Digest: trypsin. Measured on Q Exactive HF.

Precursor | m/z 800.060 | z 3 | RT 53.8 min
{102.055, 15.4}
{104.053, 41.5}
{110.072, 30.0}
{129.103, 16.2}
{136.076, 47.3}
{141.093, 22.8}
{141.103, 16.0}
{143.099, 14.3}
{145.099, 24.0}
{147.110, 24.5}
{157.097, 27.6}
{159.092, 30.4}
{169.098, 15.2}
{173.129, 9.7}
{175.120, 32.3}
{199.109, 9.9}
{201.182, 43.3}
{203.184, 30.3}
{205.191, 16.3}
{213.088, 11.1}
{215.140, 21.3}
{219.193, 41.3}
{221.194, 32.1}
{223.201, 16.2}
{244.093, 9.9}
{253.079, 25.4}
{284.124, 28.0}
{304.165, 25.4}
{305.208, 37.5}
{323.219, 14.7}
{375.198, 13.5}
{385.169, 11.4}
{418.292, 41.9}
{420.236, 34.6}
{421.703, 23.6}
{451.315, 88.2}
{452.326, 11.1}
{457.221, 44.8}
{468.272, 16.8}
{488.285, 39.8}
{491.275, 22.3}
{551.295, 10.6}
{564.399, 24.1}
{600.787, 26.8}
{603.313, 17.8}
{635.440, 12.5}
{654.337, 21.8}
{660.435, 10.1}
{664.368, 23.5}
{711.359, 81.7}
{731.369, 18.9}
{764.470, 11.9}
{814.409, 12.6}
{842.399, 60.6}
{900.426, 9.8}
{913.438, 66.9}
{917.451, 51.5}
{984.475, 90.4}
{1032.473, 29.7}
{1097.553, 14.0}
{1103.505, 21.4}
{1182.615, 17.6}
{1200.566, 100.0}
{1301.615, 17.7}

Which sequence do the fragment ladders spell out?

The precursor at m/z 800.060, charge 3+, has a neutral mass of 2397.158 Da.

y ladder as read from the C-terminus, with water plus a proton (19.018) as the base:
y1 175.120: +156.102 = R
y2 304.165: +129.045 = E
y3 375.198: +71.033 = A
y4 488.285: +113.087 = L/I
y5 603.313: +115.028 = D
y6 731.369: +128.056 = Q
y7 917.451: +186.082 = W
y8 1032.473: +115.022 = D
y9 1103.505: +71.032 = A
y10 1200.566: +97.061 = P
y11 1301.615: +101.049 = T
Between the last y ion and the whole peptide (MH+): 1096.55 = an open gap

From the N-terminus, the b series, with one proton (1.007) as its origin:
b1 420.236: +419.229 = D with the terminal +304.21
b2 491.275: +71.039 = A
b3 654.337: +163.062 = Y
b4 711.359: +57.022 = G
b5 842.399: +131.040 = M
b6 913.438: +71.039 = A
b7 984.475: +71.037 = A
b8 1097.553: +113.078 = L/I

The peptide in the match is (itraq8)-DAYGMAALTPADWQDLAER, at 2397.158 Da by calculation. Telling L from I takes more than these masses.

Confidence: 0.99
Ion assignments:
102.055 Imm-E
104.053 Imm-M
136.076 Imm-Y
141.103 internal PA-CO
159.092 Imm-W
169.098 internal PA
175.120 y1
199.109 internal TP
215.140 internal LT
244.093 internal QD
284.124 internal PAD
304.165 y2
375.198 y3
385.169 internal TPAD
420.236 b1
488.285 y4
491.275 b2
600.787 y10++
603.313 y5
654.337 b3
711.359 b4
731.369 y6
814.409 a5
842.399 b5
900.426 y7-NH3
913.438 b6
917.451 y7
984.475 b7
1032.473 y8
1097.553 b8
1103.505 y9
1200.566 y10
1301.615 y11